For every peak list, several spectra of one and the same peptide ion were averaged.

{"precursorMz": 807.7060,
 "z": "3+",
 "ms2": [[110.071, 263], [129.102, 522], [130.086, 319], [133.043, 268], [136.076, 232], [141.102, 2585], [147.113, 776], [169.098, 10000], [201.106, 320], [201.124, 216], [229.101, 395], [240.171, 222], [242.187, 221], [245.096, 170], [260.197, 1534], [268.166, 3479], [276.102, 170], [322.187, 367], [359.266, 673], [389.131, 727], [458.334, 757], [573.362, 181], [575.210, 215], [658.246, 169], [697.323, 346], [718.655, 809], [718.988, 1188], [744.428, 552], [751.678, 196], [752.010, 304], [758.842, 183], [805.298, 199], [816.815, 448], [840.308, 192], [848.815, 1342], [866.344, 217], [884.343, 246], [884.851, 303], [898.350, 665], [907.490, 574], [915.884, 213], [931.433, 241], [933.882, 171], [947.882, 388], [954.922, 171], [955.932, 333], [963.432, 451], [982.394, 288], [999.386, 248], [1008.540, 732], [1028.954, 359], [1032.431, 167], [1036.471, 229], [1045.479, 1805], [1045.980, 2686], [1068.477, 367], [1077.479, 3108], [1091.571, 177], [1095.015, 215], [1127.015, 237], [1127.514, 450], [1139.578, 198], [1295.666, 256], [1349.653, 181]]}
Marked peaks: {"y(1)": 147.113, "y(2)": 260.197, "y(3)": 359.266, "y(4)": 458.334, "y(5)": 573.362, "y(7)": 744.428, "y(8)": 907.490, "y(9)": 1008.540, "y(12)": 1349.653, "y(16)^2": 963.432, "y(17)^2": 1028.954, "y(18)^2": 1077.479, "y(18)^3": 718.655, "y(19)^2": 1127.015, "y(19)^3": 751.678, "b(2)": 169.098, "b(3)": 268.166, "b(17)^2": 982.394, "y(1)-18": 129.102, "y(1)-17": 130.086, "y(2)-18": 242.187, "y(10)-64": 1091.571, "y(16)-64^2": 931.433, "y(16)-17^2": 954.922, "y(18)-64^2": 1045.479, "y(18)-18^2": 1068.477, "y(19)-64^2": 1095.015, "b(16)-18^2": 915.884, "a(2)": 141.102, "a(3)": 240.171, "internal PM-28": 201.106, "internal PM": 229.101, "internal PMC[+57.0215]": 389.131, "internal PMC[+57.0215]W": 575.210, "internal PMC[+57.0215]WTE": 805.298, "imm. H": 110.071, "imm. C(cam)": 133.043, "imm. Y": 136.076, "y(18)^3 M+1": 718.988, "y(19)^3 M+1": 752.010, "y(18)-64^2 M+1": 1045.980, "y(19)^2 M+1": 1127.514}
Possible peptides:
1. PAVPMC[+57.0215]WTEGHM[+15.9949]TYGNDVVLK, probability 80%
2. PAVPM[+15.9949]C[+57.0215]WTEGHMTYGNDVVLK, probability 15%
Protein: V-set and immunoglobulin domain-containing protein 8 (VSIG8, P0DPA2); Location: 146-166; Taxon: Homo sapiens

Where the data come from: Species of origin: Homo sapiens. Spectra were acquired by HCD fragmentation.